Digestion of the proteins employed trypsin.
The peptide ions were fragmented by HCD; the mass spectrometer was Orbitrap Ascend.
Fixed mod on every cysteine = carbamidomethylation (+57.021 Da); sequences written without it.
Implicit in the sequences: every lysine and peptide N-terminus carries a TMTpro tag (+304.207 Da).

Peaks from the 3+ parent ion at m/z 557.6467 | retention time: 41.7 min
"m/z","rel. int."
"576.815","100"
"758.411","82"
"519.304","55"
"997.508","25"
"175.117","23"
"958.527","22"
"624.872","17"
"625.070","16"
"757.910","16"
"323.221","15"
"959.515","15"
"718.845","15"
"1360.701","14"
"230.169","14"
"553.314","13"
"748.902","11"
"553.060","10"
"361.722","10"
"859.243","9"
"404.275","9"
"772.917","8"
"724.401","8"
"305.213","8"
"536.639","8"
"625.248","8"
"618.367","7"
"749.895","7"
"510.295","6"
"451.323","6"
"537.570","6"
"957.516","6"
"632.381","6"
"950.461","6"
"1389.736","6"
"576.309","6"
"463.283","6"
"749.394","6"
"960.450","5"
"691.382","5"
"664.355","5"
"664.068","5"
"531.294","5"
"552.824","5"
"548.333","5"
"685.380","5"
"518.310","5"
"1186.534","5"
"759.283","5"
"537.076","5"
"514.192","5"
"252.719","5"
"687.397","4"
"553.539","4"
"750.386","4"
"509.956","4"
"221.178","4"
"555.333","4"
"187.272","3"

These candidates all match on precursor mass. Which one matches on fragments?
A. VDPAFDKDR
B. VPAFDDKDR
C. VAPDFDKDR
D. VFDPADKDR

Option A, VDPAFDKDR. A count of matched b and y ions gives 7 for A, 4 for B, 5 for C and 4 for D.

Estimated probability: 0.90
Explained peaks:
  175.117 y1 +R
  361.722 y3 2+ +KD
  576.815 y7 2+
  404.275 b1 +V
  519.304 b2 +D
  687.397 b4 +PA
  691.382 b7 2+ +FDK
  748.902 b8 2+ +D
  305.213 whole tag